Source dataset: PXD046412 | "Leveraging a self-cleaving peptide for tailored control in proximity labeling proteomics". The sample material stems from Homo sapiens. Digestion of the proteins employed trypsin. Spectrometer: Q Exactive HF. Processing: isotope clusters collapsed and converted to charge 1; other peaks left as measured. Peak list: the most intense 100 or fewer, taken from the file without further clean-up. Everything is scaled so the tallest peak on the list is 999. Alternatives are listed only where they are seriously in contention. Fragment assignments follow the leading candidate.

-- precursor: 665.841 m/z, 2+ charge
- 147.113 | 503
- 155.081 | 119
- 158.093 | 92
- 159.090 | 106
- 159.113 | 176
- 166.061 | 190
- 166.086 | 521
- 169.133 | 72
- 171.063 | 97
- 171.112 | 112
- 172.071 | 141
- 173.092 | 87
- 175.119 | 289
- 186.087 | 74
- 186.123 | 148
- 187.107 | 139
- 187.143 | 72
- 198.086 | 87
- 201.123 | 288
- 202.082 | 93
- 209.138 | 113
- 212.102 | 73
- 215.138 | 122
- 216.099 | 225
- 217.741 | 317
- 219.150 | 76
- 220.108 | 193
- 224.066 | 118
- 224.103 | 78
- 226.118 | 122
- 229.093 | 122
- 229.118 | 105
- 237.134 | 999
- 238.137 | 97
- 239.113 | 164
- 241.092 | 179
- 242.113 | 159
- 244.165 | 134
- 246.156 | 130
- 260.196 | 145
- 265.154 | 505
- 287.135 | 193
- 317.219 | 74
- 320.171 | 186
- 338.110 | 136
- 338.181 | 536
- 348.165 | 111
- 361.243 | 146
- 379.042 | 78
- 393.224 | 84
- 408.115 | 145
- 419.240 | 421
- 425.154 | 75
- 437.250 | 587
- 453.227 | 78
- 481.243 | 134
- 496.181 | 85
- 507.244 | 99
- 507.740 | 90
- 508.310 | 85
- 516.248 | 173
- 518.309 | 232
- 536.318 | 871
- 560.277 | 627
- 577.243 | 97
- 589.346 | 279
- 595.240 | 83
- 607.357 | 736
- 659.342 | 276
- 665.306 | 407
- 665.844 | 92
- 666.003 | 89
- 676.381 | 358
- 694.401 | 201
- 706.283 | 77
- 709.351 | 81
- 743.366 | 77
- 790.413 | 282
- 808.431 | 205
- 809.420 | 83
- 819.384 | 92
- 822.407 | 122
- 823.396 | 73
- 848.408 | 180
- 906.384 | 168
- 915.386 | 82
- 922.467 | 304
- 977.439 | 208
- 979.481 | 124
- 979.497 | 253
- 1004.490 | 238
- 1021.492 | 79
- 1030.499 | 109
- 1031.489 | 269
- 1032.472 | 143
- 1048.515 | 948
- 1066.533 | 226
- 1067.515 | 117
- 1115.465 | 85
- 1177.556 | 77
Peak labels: 166.09 y1 +F, 265.15 y2 +V, 237.13 b2 +VH, 338.18 b3 +T, 437.25 b4 +V, 536.32 b5 +V, 607.36 b6 +A, 808.43 b8 +SN, 922.47 b9 +N, 979.50 b10 +G, 1066.53 b11 +S, 320.17 b3-H2O, 419.24 b4-H2O, 518.31 b5-H2O, 589.35 b6-H2O, 676.38 b7-H2O, 790.41 b8-H2O, 453.23 b9-NH3²⁺, 481.24 b10-H2O²⁺, 1048.52 b11-H2O, 209.14 a2, 665.84 precursor²⁺, 159.11 internal SV-CO, 171.11 internal VA, 172.07 internal NG, 187.11 internal SV, 201.12 internal TV, 202.08 internal SN, 229.09 internal NN, 239.11 internal HT, 238.14 b2 isotope
Candidate: VHTVVASNNGSVF [99%]
Mods: none
Formula: C58H91N17O19
Calculated mass: 1329.6677 Da
Cleavages seen: 10 of 12
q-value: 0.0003
Source protein: Propionyl-CoA carboxylase alpha chain, mitochondrial (PCCA, P05165)
Residues: 569-581
Observed mass: 1329.667 Da
Cleavage: one end was not made by the enzyme
Order taken from the database: V1-H2, S7-N8